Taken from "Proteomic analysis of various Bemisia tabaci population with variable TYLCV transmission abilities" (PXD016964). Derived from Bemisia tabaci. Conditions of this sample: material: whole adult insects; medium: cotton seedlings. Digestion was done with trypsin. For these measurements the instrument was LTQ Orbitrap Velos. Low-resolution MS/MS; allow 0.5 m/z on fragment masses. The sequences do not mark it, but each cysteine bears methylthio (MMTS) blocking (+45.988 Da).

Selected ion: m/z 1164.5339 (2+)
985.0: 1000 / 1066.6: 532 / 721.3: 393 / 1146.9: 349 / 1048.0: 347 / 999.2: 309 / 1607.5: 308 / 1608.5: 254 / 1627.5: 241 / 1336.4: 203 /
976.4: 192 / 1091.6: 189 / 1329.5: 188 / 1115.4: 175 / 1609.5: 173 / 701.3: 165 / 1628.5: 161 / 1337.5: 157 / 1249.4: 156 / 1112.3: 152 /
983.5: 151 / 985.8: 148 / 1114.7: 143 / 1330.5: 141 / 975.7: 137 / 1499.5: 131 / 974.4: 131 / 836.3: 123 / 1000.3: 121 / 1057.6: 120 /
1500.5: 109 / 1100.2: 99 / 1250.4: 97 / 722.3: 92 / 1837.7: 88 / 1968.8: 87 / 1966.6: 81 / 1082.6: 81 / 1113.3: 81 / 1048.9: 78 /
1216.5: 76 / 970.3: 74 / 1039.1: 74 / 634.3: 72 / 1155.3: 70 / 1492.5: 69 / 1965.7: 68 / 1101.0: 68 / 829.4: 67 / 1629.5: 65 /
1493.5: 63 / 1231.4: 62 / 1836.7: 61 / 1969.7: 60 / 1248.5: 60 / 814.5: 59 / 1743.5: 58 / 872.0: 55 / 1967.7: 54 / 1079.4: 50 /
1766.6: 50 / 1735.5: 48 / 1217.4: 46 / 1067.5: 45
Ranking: {"VPYPEDKYSHIYDSAAEESK": "99%"}
Elemental formula: C104H150N24O37
Cleavages seen: 16 of 19
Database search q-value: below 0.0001
Neutral mass: 2327.053 Da
Fragment annotation: y(6) at 634.3, y(7) at 721.3, y(8) at 836.3, y(9) at 999.2, y(10) at 1112.3, y(11) at 1249.4, y(12) at 1336.4, y(13) at 1499.5, y(14) at 1627.5, y(14)++ at 814.5, y(15)++ at 872.0, y(17) at 1968.8, y(17)++ at 985.0, y(18)++ at 1066.6, b(6) at 701.3, b(7) at 829.4, b(9) at 1079.4, b(10) at 1216.5, b(11) at 1329.5, b(12) at 1492.5, b(13) at 1607.5, b(16) at 1836.7, b(17) at 1965.7, b(17)++ at 983.5, b(18)++ at 1048.0, b(19)++ at 1091.6, y(11)-H2O at 1231.4, b(8)-H2O at 974.4, prec-H2O++ at 1155.3, y(7) M+1 at 722.3, y(9) M+1 at 1000.3, y(10) M+1 at 1113.3, b(10) M+1 at 1217.4, y(11) M+1 at 1250.4, b(11) M+1 at 1330.5, y(12) M+1 at 1337.5, b(12) M+1 at 1493.5, y(13) M+1 at 1500.5, b(13) M+1 at 1608.5, y(14) M+1 at 1628.5, b(17) M+1 at 1966.6, y(17) M+1 at 1969.7